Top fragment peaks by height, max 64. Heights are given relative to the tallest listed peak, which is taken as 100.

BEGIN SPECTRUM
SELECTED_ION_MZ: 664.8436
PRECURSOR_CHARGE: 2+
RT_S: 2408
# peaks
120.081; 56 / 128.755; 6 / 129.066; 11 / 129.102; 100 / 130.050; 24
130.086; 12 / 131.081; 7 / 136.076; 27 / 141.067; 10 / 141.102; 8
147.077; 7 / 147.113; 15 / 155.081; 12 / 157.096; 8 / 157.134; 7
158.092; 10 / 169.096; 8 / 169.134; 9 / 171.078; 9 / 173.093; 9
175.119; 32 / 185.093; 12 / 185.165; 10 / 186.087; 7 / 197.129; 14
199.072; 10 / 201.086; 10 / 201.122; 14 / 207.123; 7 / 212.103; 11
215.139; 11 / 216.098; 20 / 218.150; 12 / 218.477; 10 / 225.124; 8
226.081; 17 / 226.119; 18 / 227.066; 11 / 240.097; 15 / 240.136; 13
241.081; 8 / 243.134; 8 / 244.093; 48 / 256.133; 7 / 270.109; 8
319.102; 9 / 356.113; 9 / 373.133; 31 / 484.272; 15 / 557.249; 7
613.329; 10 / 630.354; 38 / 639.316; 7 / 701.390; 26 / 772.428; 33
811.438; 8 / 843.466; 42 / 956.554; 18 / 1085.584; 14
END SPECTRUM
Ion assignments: 175.12 y1 +R, 630.35 y6, 701.39 y7 +A, 772.43 y8 +A, 843.47 y9 +A, 956.55 y10 +L, 1085.58 y11 +E, 244.09 b2 +NE, 373.13 b3 +E, 557.25 b5 +LA, 158.09 y1-NH3, 613.33 y6-NH3, 226.08 b2-H2O, 227.07 b2-NH3, 356.11 b3-NH3, 216.10 a2, 240.14 internal AAP
Match: NEELAAAPLSSAR (0.99)
Modifications: none
Formula: C55H93N17O21
Monoisotopic mass: 1327.6732 Da
Mass error: -0.4 ppm
Matched intensity: 39%
Backbone bonds with an ion: 7 of 12
Cleavage: one end was not made by the enzyme
Residues whose order the peaks leave open: N1-E2, P8-A12

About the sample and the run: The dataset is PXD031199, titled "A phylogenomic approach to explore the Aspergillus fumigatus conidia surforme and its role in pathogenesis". The sample: material: conidial surface peptides (trypsin shaving); medium: potato dextrose agar. For digestion, trypsin was used. For these measurements the instrument was Q Exactive HF.